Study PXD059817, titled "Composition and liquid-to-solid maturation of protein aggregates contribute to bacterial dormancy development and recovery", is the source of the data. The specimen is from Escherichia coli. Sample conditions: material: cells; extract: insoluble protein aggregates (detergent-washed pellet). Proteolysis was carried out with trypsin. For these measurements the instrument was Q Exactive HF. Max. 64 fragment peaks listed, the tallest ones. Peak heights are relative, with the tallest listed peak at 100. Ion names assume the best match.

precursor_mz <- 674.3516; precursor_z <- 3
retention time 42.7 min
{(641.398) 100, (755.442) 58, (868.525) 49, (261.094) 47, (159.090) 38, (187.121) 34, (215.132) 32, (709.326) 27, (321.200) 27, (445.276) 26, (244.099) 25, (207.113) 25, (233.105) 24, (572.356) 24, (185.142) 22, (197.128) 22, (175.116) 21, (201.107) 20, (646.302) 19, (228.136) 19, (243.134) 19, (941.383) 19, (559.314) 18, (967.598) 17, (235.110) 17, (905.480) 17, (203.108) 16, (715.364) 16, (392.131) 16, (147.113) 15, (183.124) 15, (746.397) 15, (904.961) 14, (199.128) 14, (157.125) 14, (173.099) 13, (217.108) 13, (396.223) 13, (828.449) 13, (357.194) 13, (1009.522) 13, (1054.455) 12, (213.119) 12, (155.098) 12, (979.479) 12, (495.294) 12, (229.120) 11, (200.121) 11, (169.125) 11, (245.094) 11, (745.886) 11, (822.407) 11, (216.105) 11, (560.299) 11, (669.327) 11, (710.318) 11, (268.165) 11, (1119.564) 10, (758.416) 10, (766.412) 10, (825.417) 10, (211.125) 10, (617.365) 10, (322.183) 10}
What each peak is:
ion	m/z
y1	147.113
y4	445.276
y6	641.398
y6^2	321.200
y7	755.442
y8	868.525
y9	967.598
b3	392.131
b8	941.383
b9	1054.455
internal-PVA	268.165
internal-PVAQ	396.223
internal-PVAQV	495.294
Proposed peptide: MEMVSFSELVLNPVAQVK, probability 99%
PTMs: none | Chemical formula: C90H149N21O27S2 | Calculated monoisotopic mass: 2020.0373 Da | Cleavages seen: 8 of 17 | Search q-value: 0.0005 | Protein match: Cytochrome bd-I ubiquinol oxidase subunit 1 (cydA, P0ABJ9)